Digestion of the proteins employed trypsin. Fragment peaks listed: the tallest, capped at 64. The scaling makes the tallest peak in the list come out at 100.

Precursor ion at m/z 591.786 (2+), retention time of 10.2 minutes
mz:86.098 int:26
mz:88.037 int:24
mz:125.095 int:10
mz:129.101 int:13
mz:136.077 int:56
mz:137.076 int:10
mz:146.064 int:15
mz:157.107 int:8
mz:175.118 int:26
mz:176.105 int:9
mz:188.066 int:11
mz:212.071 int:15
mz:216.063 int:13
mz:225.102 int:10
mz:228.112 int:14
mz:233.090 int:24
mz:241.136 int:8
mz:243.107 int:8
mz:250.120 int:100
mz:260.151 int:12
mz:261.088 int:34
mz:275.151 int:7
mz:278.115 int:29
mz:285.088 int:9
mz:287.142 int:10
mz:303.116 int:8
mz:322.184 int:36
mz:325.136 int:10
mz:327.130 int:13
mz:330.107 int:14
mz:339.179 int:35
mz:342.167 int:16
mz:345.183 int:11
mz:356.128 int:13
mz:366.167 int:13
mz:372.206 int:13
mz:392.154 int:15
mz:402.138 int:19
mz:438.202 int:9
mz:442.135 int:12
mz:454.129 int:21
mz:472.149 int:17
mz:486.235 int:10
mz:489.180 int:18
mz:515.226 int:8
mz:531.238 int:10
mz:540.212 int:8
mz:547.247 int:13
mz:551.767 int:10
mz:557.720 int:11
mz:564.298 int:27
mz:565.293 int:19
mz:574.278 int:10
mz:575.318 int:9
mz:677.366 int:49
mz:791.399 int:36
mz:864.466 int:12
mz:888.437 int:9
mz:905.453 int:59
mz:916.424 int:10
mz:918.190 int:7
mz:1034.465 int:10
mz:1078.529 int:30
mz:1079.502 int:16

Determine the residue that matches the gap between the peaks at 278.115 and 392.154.
The gap equals 114.039 and corresponds to asparagine (N), which has a residue mass of 114.043.

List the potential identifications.
NYNNLNQFR
ID confidence: confident

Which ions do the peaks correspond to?
a(2) (250.120), y(7) (905.453), imm(Y) (136.077), y(5) (677.366), y(6) (791.399), y(2) (322.184), y(5)^2+ (339.179), b(2)-NH3 (261.088), b(2) (278.115), y(4) (564.298), imm(L/I) (86.098), y(1) (175.118), y(4) isotope (565.293), b(4)-NH3 (489.180), b(3) (392.154), y(4)-NH3 (547.247), y(7)-NH3 (888.437), internal NQ (243.107), y(1)-H2O (157.107)